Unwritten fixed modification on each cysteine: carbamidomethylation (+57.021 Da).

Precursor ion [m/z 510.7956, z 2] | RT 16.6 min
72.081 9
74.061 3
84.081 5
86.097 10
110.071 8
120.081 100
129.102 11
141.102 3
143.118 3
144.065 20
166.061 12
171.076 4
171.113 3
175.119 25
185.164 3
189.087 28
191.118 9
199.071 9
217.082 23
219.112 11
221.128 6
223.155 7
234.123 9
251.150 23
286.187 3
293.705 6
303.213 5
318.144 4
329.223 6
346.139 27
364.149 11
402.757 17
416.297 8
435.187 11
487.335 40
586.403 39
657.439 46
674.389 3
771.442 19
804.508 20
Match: DTFAVALKR, probability 99%
PTMs: none
Elemental formula: C46H77N13O13
Calculated monoisotopic mass: 1019.5764 Da
Precursor error: +0.3 ppm
Bonds covered: 7 of 8
From protein: Extracellular solute-binding protein family 1 (Cthe_0747, A3DDF3)
Protein positions: 175-183
Protein's organism: Acetivibrio thermocellus
Measured neutral mass: 1019.577 Da
Order not shown by the fragments: D1-T2
Marked peaks:
175.119 → y1
303.213 → y2
416.297 → y3
487.335 → y4
586.403 → y5
293.705 → y5 2+
657.439 → y6
329.223 → y6 2+
804.508 → y7
402.757 → y7 2+
217.082 → b2
364.149 → b3
435.187 → b4
286.187 → y2-NH3
199.071 → b2-H2O
346.139 → b3-H2O
189.087 → a2
143.118 → AV-CO internal
171.113 → AV internal
191.118 → FA-CO internal
219.112 → FA internal
72.081 → imm V
74.061 → imm T
84.081 → imm K-NH3
86.097 → imm L/I
120.081 → imm F

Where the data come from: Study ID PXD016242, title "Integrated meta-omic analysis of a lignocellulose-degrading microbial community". Recorded for this sample: organism: SEM1b microbial consortium (Ruminiclostridium thermocellum, Coprothermobacter proteolyticus, Methanothermobacter thermautotrophicus and others); material: cells from culture; medium: spruce cellulose medium; time: 13 h. For digestion, trypsin was used. Tandem mass spectra were obtained on Q Exactive by means of HCD fragmentation.